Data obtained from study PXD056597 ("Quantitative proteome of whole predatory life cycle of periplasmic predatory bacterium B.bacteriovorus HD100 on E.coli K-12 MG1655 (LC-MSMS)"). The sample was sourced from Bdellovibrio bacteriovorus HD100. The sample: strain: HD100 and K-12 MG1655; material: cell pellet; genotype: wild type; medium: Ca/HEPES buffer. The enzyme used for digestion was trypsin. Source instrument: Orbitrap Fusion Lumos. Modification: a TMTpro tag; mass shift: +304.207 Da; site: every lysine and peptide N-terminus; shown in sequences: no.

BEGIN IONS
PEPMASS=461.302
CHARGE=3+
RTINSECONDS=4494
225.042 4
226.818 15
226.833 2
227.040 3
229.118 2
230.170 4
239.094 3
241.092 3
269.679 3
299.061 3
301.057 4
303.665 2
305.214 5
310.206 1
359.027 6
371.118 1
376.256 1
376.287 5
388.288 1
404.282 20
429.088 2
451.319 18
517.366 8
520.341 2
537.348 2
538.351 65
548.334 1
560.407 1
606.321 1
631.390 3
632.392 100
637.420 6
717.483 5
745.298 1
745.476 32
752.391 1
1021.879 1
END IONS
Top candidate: VIDLVSK - leaning, 80%; VIDIVSK - doubtful, 20%
Ion assignments (best match): 229.118 (int ID), 269.679 (y2++), 305.214 (intact tag), 310.206 (y3-H2O++), 376.287 (a1), 404.282 (b1), 451.319 (y1), 517.366 (b2), 520.341 (y2-H2O), 538.351 (y2), 632.392 (b3), 637.420 (y3), 717.483 (a4), 745.476 (b4)